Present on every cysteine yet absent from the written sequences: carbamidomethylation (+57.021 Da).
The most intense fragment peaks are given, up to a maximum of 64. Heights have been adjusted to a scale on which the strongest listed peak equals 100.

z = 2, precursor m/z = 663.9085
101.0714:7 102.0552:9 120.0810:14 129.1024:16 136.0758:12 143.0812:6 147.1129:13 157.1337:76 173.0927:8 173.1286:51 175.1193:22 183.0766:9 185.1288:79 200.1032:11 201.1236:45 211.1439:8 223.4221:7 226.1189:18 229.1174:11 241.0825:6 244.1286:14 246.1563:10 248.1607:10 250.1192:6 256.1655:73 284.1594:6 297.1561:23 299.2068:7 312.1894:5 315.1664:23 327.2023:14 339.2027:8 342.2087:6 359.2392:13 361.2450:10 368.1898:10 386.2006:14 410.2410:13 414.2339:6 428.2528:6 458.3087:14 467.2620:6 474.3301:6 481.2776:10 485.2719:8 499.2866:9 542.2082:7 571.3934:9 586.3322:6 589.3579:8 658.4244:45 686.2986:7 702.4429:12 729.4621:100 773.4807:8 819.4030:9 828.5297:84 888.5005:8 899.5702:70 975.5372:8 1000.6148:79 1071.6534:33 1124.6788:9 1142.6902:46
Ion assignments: 175.1193 = y1 +R | 246.1563 = y2 +A | 359.2392 = y3 +L | 458.3087 = y4 +V | 571.3934 = y5 +L | 658.4244 = y6 +S | 729.4621 = y7 +A | 828.5297 = y8 +V | 899.5702 = y9 +A | 1000.6148 = y10 +T | 1071.6534 = y11 +A | 1142.6902 = y12 +A | 185.1288 = b2 +AI | 256.1655 = b3 +A | 327.2023 = b4 +A | 428.2528 = b5 +T | 499.2866 = b6 +A | 1124.6788 = y12-H2O | 410.2410 = b5-H2O | 481.2776 = b6-H2O | 157.1337 = a2 | 299.2068 = a4 | 143.0812 = AA internal | 173.0927 = AT internal | 173.1286 = SL-CO internal | 201.1236 = SL internal | 226.1189 = AAT-H2O internal | 244.1286 = AAT internal | 315.1664 = AATA internal
Best candidate: AIAATAVASLVLAR, high, 99%
Mods: none
Formula: C59H107N17O17
Calculated mass: 1325.8031 Da
Mass error: -0.5 ppm
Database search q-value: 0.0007
Observed mass: 1325.802 Da
Residues the ladder does not order: A1-I2

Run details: Species listed for the study: Chlamydomonas reinhardtii and Saccharomyces cerevisiae. Proteins were digested with trypsin. Instrument | Q Exactive HF. Fragment peaks have been charge-reduced to 1+ wherever their charge could be determined.